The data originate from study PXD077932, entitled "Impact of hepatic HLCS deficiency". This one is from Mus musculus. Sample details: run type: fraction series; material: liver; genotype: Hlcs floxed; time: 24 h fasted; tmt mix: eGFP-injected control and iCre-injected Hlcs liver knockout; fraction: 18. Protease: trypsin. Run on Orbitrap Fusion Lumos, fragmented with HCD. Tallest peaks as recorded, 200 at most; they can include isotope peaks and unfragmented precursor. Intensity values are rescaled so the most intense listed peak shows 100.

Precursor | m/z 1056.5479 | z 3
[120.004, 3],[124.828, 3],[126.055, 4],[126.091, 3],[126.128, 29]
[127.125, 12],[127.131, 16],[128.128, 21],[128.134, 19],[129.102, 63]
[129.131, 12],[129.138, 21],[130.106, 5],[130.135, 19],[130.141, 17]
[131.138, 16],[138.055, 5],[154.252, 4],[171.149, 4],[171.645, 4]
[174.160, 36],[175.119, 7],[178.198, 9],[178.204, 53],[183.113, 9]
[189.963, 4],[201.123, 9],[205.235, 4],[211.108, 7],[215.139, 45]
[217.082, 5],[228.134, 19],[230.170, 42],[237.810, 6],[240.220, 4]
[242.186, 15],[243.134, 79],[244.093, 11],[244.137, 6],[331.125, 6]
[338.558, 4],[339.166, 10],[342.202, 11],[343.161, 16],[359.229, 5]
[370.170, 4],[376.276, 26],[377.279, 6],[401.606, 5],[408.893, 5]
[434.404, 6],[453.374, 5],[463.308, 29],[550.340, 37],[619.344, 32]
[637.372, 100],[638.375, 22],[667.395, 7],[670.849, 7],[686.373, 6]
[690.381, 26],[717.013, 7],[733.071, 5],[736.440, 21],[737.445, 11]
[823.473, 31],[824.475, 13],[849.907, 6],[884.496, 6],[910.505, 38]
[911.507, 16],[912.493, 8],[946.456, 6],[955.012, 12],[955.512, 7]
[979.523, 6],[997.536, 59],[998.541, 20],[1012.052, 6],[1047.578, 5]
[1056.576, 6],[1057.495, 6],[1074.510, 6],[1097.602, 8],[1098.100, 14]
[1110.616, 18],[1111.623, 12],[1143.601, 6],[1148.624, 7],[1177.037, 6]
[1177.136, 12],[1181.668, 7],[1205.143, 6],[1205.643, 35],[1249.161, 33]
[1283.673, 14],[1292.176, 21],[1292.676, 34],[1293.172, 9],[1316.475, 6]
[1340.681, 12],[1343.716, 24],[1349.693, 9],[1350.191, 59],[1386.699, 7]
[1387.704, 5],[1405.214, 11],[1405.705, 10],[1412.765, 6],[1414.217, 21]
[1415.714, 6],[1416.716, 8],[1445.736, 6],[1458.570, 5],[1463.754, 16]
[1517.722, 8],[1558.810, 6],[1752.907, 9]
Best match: IEVQDSSGGTTALRPSASTQALSSSVSSSK(+229.16) 99%
Calculated mass: 3166.6156 Da
Mass error: +2.0 ppm
Bonds covered: 18 of 29
Organism: Mus musculus
Marked peaks: {"126.128": "reporter ion", "127.125": "reporter ion", "127.131": "reporter ion", "128.128": "reporter ion", "128.134": "reporter ion", "129.131": "reporter ion", "129.138": "reporter ion", "130.135": "reporter ion", "130.141": "reporter ion", "131.138": "reporter ion", "183.113": "internal-LS-18", "201.123": "internal-LS", "215.139": "a2", "228.134": "internal-VQ", "230.170": "cleaved tag", "243.134": "b2", "244.093": "internal-QD", "244.137": "b2 isotope", "331.125": "internal-QDS", "342.202": "b3", "343.161": "internal-VQD", "376.276": "y1", "377.279": "y1 isotope", "463.308": "y2", "550.340": "y3", "637.372": "y4", "638.375": "y4 isotope", "736.440": "y5", "737.445": "y5 isotope", "823.473": "y6", "824.475": "y6 isotope", "910.505": "y7", "911.507": "y7 isotope", "955.012": "y17(2+)", "955.512": "y17(2+) isotope", "979.523": "y8-18", "997.536": "y8", "998.541": "y8 isotope", "1097.602": "y20(2+)", "1098.100": "y20(2+) isotope", "1110.616": "y9", "1111.623": "y9 isotope", "1181.668": "y10", "1205.143": "y23(2+)", "1283.673": "y25-17(2+)", "1292.176": "y25(2+)", "1292.676": "y25(2+) isotope", "1293.172": "y25(2+) 2nd isotope", "1340.681": "y26-18(2+)", "1349.693": "y26(2+)", "1405.214": "y27-17(2+)", "1405.705": "y27-17(2+) isotope", "1415.714": "b14", "1416.716": "b14 isotope", "1752.907": "y16"}